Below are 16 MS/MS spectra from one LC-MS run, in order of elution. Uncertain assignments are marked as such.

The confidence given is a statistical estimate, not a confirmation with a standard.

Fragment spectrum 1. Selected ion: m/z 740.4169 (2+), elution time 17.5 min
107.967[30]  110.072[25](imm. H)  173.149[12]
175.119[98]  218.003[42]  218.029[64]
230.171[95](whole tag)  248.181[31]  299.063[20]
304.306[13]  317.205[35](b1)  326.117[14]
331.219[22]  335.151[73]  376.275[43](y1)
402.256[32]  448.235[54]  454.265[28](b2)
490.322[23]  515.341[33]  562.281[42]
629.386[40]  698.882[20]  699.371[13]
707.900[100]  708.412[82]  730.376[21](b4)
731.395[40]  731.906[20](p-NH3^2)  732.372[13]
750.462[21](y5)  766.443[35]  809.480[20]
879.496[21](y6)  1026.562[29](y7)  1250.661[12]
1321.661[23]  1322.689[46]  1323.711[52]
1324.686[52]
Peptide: (+229.16)-SHFESSTVK(+229.16)
Chance of being right: 0.99
Modifications: a TMT 6/10/11-plex tag on the N-terminus and a TMT 6/10/11-plex tag on K9; Molecular formula: C60[13C]8H108N14[15N]2O20; Error: +3.9 ppm; Backbone bonds with an ion: 5 of 8; Order not shown by the fragments: S5-V8

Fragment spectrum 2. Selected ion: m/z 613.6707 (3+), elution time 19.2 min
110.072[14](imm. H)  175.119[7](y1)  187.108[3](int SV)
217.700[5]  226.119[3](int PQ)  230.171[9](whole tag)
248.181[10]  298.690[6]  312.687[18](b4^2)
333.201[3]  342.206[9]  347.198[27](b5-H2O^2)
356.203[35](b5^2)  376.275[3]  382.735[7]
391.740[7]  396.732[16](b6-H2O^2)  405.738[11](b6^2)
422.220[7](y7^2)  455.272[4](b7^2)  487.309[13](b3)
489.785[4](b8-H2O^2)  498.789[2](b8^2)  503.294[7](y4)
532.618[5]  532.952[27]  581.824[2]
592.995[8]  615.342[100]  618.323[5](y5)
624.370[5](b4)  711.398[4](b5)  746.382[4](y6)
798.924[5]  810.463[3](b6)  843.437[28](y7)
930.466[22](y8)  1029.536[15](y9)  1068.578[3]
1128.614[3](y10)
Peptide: (+229.16)-TVGHSVVSPQDTVQR
Chance of being right: 0.99
Modifications: a TMT 6/10/11-plex tag on the N-terminus; Molecular formula: C75[13C]4H132N23[15N]O26; Error: +2.9 ppm; Backbone bonds with an ion: 10 of 14; Order not shown by the fragments: T1-G3, T12-Q14

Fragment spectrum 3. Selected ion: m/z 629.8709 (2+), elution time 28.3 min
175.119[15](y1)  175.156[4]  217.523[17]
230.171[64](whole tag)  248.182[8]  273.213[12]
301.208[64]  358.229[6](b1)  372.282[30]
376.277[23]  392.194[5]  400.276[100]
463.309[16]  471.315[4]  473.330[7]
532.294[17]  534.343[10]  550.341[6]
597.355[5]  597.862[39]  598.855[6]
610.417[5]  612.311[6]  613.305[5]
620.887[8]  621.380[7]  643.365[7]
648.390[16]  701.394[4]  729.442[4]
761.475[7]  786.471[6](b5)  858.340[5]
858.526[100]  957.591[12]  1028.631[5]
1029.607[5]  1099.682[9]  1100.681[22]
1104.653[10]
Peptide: (+229.16)-QDLTVQGIR
Chance of being right: 0.65
Alternatives: something unlisted 0.35

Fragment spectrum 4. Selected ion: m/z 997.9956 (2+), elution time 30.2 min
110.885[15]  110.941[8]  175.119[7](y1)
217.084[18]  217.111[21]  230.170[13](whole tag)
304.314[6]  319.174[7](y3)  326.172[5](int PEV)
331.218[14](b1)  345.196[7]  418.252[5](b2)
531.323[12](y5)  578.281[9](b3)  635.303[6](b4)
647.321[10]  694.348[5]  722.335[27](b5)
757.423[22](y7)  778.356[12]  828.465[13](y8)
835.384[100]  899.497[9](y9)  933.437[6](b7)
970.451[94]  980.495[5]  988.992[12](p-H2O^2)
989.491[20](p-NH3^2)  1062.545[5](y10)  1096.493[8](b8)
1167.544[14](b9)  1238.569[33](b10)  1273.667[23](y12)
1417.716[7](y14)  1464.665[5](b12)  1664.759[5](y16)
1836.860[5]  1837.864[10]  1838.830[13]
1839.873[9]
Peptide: (+229.16)-TSC(+57.02)GSPNYAAPEVISGR
Chance of being right: 0.99
Modifications: a TMT 6/10/11-plex tag on the N-terminus and carbamidomethylation on C3; Molecular formula: C81[13C]4H136N23[15N]O29S; Error: +1.8 ppm; Backbone bonds with an ion: 12 of 16; Order not shown by the fragments: P6-N7, P11-E12, V13-I14, S15-G16

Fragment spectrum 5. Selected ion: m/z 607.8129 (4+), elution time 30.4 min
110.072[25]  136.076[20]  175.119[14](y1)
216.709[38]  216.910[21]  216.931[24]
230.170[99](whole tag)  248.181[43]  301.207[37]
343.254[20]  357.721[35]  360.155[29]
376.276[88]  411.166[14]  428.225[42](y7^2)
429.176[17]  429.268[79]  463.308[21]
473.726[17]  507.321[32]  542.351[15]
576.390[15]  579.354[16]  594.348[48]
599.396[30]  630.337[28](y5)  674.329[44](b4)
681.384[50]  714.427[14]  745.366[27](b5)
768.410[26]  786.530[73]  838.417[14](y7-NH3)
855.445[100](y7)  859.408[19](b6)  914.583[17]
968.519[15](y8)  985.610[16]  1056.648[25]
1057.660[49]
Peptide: (+229.16)-NTNDANSC(+57.02)QIIIPQNQVNR
Chance of being right: 0.90
Modifications: a TMT 6/10/11-plex tag on the N-terminus and carbamidomethylation on C8; Molecular formula: C96[13C]4H167N32[15N]O35S; Error: +4.0 ppm; Backbone bonds with an ion: 7 of 18; Order not shown by the fragments: N1-D4, S7-I11, P13-Q14, N15-N18

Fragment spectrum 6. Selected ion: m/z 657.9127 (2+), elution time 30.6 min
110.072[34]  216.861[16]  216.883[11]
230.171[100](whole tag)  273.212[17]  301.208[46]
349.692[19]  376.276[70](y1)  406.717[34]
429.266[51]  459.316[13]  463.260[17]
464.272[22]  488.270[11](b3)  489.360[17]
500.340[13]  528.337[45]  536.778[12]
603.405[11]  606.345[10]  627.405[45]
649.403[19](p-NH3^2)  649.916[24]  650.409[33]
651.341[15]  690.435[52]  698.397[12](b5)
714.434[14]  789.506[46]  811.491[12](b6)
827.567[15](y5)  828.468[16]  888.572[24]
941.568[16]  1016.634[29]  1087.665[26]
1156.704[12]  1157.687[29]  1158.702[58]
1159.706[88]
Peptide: (+229.16)-GNSPLLQK(+229.16)
Chance of being right: 0.90
Modifications: a TMT 6/10/11-plex tag on the N-terminus and a TMT 6/10/11-plex tag on K8; Molecular formula: C53[13C]8H105N13[15N]2O16; Error: +2.7 ppm; Backbone bonds with an ion: 4 of 7; Order not shown by the fragments: G1-S3, P4-L5

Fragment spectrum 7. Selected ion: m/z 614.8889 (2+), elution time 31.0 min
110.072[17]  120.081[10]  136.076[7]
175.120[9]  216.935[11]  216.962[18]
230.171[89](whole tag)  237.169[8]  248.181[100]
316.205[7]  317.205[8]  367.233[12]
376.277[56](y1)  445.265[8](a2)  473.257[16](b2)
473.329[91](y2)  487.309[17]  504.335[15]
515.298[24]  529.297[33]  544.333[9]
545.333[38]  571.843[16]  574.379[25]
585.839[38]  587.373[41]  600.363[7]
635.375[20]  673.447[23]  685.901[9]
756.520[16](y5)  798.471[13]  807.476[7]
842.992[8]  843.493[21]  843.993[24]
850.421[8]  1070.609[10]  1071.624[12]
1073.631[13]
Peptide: (+229.16)-NELGLPK(+229.16)
Chance of being right: 0.60
Alternatives: something unlisted 0.40

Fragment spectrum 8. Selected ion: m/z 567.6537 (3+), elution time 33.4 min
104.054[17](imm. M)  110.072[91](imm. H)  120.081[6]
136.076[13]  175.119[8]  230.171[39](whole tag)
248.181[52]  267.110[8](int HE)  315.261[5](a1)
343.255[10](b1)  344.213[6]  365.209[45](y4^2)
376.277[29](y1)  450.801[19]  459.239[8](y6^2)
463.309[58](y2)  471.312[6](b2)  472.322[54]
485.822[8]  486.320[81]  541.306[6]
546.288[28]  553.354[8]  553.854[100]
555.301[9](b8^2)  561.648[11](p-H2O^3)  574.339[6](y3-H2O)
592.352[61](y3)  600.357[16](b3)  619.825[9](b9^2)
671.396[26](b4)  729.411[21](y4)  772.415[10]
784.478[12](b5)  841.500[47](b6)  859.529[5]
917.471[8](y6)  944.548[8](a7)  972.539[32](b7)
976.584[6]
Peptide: (+229.16)-LQEALGMHESK(+229.16)
Chance of being right: 0.99
Modifications: a TMT 6/10/11-plex tag on the N-terminus and a TMT 6/10/11-plex tag on K11; Molecular formula: C68[13C]8H127N17[15N]2O22S; Error: +3.5 ppm; Backbone bonds with an ion: 10 of 10; Order not shown by the fragments: none

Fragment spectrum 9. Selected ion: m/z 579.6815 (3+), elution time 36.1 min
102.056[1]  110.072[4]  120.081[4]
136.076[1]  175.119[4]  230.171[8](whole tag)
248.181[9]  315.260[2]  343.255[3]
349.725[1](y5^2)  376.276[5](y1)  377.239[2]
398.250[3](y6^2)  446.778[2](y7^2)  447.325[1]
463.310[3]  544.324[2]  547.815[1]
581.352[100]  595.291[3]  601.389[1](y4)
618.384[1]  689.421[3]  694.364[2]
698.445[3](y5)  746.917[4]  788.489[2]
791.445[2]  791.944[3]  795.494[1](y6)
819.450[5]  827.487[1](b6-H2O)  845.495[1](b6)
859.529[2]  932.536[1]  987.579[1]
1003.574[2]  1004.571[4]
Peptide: (+229.16)-NLSITSPPPGPAK(+229.16)
Chance of being right: 0.90
Modifications: a TMT 6/10/11-plex tag on the N-terminus and a TMT 6/10/11-plex tag on K13; Molecular formula: C73[13C]8H135N17[15N]2O22; Error: -0.7 ppm; Backbone bonds with an ion: 5 of 12; Order not shown by the fragments: N1-S6, G10-A12

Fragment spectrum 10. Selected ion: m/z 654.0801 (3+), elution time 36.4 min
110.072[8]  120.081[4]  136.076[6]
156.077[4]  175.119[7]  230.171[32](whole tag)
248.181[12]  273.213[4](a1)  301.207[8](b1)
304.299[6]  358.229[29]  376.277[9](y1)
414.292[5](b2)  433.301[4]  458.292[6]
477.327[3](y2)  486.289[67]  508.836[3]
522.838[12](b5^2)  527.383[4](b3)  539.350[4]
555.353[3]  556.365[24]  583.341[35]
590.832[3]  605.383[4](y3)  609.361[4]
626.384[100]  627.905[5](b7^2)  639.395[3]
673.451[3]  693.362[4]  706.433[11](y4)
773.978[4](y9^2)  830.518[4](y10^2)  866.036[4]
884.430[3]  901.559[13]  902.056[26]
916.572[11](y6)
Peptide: (+229.16)-ALLC(+57.02)K(+229.16)PITQTK(+229.16)
Chance of being right: 0.99
Modifications: a TMT 6/10/11-plex tag on the N-terminus, carbamidomethylation on C4, a TMT 6/10/11-plex tag on K5 and a TMT 6/10/11-plex tag on K11; Molecular formula: C80[13C]12H161N18[15N]3O22S; Error: +1.3 ppm; Backbone bonds with an ion: 8 of 10; Order not shown by the fragments: C4-K5, P6-I7

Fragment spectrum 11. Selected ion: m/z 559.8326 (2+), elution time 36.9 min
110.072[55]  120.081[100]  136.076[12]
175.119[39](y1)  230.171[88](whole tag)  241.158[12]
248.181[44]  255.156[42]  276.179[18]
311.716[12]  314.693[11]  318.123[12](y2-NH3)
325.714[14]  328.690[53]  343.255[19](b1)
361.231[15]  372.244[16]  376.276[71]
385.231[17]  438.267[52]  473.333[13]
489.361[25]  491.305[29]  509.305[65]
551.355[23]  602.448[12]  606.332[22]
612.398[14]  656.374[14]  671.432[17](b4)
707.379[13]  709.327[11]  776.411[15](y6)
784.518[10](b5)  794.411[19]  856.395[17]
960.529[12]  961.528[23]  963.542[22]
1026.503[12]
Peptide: (+229.16)-LLNTLC(+57.02)R
Chance of being right: 0.80
Alternatives: (+229.16)-ILNTLC(+57.02)R 0.10

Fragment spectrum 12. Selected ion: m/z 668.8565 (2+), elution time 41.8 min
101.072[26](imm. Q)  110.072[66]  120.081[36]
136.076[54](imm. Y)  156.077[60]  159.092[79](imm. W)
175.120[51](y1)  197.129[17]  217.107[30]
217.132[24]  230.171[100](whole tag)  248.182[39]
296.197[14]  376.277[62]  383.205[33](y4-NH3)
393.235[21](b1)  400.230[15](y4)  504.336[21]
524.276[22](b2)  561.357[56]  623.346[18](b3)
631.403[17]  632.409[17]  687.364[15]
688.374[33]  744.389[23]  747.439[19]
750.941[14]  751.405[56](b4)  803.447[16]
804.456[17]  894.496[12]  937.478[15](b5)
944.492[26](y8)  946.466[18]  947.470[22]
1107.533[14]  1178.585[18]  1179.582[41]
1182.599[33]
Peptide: (+229.16)-YMVQWPGAR
Chance of being right: 0.99
Modifications: a TMT 6/10/11-plex tag on the N-terminus; Molecular formula: C59[13C]4H94N15[15N]O14S; Error: +1.8 ppm; Backbone bonds with an ion: 6 of 8; Order not shown by the fragments: P6-A8

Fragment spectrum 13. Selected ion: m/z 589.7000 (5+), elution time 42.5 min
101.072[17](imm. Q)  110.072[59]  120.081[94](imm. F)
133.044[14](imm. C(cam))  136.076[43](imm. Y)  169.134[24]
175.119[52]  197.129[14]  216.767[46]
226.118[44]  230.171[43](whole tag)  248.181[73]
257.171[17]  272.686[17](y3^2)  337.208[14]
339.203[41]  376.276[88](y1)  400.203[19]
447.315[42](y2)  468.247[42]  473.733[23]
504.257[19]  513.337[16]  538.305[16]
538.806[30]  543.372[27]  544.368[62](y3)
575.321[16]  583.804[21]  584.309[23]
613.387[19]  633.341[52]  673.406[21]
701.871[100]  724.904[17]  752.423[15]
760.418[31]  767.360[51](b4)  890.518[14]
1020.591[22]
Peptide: (+229.16)-VYC(+57.02)DFSTGETC(+57.02)IQAQPVNTPAK(+229.16)
Chance of being right: 0.60
Alternatives: something unlisted 0.40

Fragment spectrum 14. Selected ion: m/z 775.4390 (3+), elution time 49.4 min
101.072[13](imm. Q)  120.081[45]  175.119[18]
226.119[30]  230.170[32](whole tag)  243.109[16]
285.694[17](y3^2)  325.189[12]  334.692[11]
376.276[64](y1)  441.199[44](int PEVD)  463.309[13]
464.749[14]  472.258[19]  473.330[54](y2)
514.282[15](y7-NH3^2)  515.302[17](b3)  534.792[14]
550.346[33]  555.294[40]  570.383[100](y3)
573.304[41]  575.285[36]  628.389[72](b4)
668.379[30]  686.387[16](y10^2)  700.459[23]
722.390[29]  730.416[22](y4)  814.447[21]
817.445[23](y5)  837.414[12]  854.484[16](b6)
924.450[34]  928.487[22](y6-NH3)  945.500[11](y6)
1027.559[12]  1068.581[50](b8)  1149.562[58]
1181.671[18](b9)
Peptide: (+229.16)-GLDIPEVDLVVQSC(+57.02)PPK(+229.16)
Chance of being right: 0.99
Modifications: a TMT 6/10/11-plex tag on the N-terminus, carbamidomethylation on C14 and a TMT 6/10/11-plex tag on K17; Molecular formula: C98[13C]8H176N22[15N]2O31S; Error: +3.8 ppm; Backbone bonds with an ion: 12 of 16; Order not shown by the fragments: G1-D3, P5-E6

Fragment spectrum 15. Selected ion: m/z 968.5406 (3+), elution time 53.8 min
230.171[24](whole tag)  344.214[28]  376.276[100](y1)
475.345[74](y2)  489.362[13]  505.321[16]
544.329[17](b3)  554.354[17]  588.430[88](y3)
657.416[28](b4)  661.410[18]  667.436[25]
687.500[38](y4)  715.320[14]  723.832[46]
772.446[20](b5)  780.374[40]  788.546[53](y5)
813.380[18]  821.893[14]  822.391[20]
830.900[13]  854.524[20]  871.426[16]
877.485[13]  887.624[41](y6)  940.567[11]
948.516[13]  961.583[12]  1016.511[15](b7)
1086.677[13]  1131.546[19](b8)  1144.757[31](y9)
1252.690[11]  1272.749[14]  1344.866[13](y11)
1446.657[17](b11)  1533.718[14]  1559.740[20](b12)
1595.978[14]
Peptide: (+229.16)-SQVLDDEDSNNITVGSLVTVLVK(+229.16)
Chance of being right: 0.99
Modifications: a TMT 6/10/11-plex tag on the N-terminus and a TMT 6/10/11-plex tag on K23; Molecular formula: C120[13C]8H217N29[15N]2O44; Error: +3.3 ppm; Backbone bonds with an ion: 14 of 22; Order not shown by the fragments: S1-V3, D6-E7, S9-N11, T13-V14, G15-L17

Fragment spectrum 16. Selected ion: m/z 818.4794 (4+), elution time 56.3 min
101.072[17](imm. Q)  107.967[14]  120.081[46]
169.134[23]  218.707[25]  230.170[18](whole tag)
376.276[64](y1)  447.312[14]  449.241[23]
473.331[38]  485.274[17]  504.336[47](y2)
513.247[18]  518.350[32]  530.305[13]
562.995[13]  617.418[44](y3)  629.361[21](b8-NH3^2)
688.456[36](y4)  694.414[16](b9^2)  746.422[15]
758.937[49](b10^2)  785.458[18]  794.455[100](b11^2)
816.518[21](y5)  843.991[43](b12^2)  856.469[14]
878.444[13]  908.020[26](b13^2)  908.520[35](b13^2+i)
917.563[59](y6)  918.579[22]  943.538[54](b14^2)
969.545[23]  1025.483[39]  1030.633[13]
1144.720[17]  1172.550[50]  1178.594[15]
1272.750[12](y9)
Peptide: (+229.16)-TK(+229.16)EEVAGTLEAVQAIQNITQALQK(+229.16)
Chance of being right: 0.99
Modifications: a TMT 6/10/11-plex tag on the N-terminus, a TMT 6/10/11-plex tag on K2 and a TMT 6/10/11-plex tag on K24; Molecular formula: C135[13C]12H251N34[15N]3O45; Error: +2.5 ppm; Backbone bonds with an ion: 13 of 23; Order not shown by the fragments: T1-L9, Q16-I18

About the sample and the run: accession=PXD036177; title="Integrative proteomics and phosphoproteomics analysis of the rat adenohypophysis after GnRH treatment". Sample origin: Rattus norvegicus. Sample conditions: material: adenohypophysis; multiplexed conditions: negative control and GnRH (gonadorelin) treated. Proteins were cut into peptides with trypsin. Fragment spectra were generated by HCD and measured on Q Exactive HF.